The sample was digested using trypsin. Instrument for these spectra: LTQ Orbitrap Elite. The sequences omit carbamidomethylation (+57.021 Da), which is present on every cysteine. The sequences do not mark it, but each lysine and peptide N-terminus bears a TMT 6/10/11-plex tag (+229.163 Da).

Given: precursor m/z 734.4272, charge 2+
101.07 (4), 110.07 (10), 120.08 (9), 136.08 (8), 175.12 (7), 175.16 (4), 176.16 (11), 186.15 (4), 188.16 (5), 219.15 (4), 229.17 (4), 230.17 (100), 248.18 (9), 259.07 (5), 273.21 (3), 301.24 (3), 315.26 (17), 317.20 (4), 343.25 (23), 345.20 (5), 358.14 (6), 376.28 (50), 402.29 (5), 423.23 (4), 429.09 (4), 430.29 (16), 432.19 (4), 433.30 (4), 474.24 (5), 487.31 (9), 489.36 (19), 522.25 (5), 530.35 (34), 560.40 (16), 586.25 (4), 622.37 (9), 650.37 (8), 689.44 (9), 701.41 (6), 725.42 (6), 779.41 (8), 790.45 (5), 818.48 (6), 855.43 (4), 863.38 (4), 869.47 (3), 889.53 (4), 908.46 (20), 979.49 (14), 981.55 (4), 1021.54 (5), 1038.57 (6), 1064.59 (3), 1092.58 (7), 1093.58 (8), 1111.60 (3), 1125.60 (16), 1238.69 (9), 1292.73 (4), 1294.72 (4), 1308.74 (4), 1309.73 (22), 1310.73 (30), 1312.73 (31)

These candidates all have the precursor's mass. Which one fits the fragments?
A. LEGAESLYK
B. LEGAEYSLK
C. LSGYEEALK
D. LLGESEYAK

C, LSGYEEALK.

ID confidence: 99%
Fragment annotation:
imm(Y) 136.08
whole tag 230.17
a1+ 315.26
b1+ 343.25
y1+ 376.28
a2+ 402.29
b2+ 430.29
b3+ 487.31
y2+ 489.36
y3+ 560.40
a4+ 622.37
b4+ 650.37
y4+ 689.44
precursor-H2O++ 725.42
b5+ 779.41
y5+ 818.48
b6+ 908.46
b7+ 979.49
y6+ 981.55
y7-NH3+ 1021.54
y7+ 1038.57
a8+ 1064.59
b8+ 1092.58
b8+ M+1 1093.58
y8+ 1125.60